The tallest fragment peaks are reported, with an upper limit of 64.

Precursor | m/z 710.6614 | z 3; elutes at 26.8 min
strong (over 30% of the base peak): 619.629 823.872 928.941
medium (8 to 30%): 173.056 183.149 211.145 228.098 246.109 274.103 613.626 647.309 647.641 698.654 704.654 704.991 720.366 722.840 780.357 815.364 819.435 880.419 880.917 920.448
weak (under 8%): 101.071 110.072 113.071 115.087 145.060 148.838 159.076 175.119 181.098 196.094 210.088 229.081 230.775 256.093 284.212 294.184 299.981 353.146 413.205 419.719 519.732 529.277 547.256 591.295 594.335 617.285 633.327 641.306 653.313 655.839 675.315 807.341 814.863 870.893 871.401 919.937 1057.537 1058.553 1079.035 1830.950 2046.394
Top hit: DGTPLSDGQSN[Deamidated]HTVSSKERN, 65%; alternatively DGTPLSDGQ[Deamidated]SNHTVSSKERN, 35%
Same sequence; the site is what is uncertain.
Source protein: Inactive tyrosine-protein kinase 7 (PTK7, Q13308) | Protein positions: 165-184 | Species: Homo sapiens | Observed mass: 2128.962 Da
Identified fragments for the first candidate: 619.629 -> y17+++ | 928.941 -> y17++ | 823.872 -> y15++ | 880.917 -> y16++ iso1 | 274.103 -> b3+ | 704.991 -> precursor-NH3+++ | 880.419 -> y16++ | 183.149 -> internal-PL-CO | 722.840 -> y13++ | 246.109 -> a3+ | 780.357 -> y14++ | 720.366 -> y6+ | 815.364 -> y15-NH3++ | 173.056 -> b2+ | 704.654 -> precursor-H2O+++ | 819.435 -> y7+ | 211.145 -> internal-PL | 653.313 -> y18+++ | 871.401 -> y16-H2O++ | 110.072 -> H immonium | 919.937 -> y17-H2O++ | 814.863 -> y15-H2O++ | 633.327 -> y5+ | 256.093 -> b3-H2O+ | 101.071 -> Q immonium | 1057.537 -> y9+ | 413.205 -> internal-PLSD | 529.277 -> y9++ | 159.076 -> internal-GT | 353.146 -> b4-H2O+ | 145.060 -> a2+

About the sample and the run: Derived from Homo sapiens. Experimental condition: strain: Jurkat; extract: K-GG peptide immunoprecipitation; method: SILAC triple labelling (light/medium/heavy), basic reversed-phase fractionation; fraction: basic reversed-phase fraction 5. Fragmentation type: HCD.